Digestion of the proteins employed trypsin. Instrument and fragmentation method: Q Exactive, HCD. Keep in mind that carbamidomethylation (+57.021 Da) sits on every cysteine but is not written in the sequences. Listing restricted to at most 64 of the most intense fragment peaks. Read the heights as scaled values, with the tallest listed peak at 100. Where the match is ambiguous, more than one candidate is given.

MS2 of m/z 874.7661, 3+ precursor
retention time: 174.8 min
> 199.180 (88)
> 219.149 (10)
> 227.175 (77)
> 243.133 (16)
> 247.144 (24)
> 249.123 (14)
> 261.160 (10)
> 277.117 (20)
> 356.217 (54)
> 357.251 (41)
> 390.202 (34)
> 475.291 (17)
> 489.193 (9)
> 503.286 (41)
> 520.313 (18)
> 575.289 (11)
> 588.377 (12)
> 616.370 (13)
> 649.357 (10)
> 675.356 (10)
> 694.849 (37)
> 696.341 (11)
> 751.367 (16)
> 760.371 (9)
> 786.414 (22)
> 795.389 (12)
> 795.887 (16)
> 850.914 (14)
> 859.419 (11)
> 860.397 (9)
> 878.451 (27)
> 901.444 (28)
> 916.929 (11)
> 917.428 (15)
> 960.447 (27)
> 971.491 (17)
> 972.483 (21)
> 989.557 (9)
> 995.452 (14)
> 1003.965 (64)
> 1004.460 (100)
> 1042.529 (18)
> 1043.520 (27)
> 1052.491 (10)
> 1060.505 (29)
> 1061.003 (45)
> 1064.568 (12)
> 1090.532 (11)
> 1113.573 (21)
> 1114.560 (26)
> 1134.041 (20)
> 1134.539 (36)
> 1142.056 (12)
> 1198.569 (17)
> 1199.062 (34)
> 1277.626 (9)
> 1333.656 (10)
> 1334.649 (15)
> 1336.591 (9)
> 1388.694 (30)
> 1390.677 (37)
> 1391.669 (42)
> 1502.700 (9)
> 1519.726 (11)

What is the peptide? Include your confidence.
LLEFLSSDQAQGGYAAANHEYPLK 0.99

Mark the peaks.
a2 = 199.180 | b2 = 227.175 | int LE = 243.133 | int EF-CO = 249.123 | int FL = 261.160 | int EF = 277.117 | b3 = 356.217 | y3 = 357.251 | int LEF = 390.202 | a4 = 475.291 | b4 = 503.286 | y4 = 520.313 | a5 = 588.377 | b5 = 616.370 | y5 = 649.357 | y6 = 786.414 | y15++ = 795.389 | y15++ M+1 = 795.887 | y16-NH3++ = 850.914 | y16++ = 859.419 | y17++ = 916.929 | y17++ M+1 = 917.428 | y18++ = 960.447 | y8 = 971.491 | y19-NH3++ = 995.452 | y19++ = 1003.965 | y19++ M+1 = 1004.460 | y9 = 1042.529 | y20++ = 1060.505 | y20++ M+1 = 1061.003 | y10 = 1113.573 | y21++ = 1134.041 | y21++ M+1 = 1134.539 | y22++ = 1198.569 | y22++ M+1 = 1199.062 | y12 = 1333.656 | y12 M+1 = 1334.649 | y13 = 1390.677

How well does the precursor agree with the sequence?
The m/z should be 874.7660 in theory, so the error is +0.1 ppm.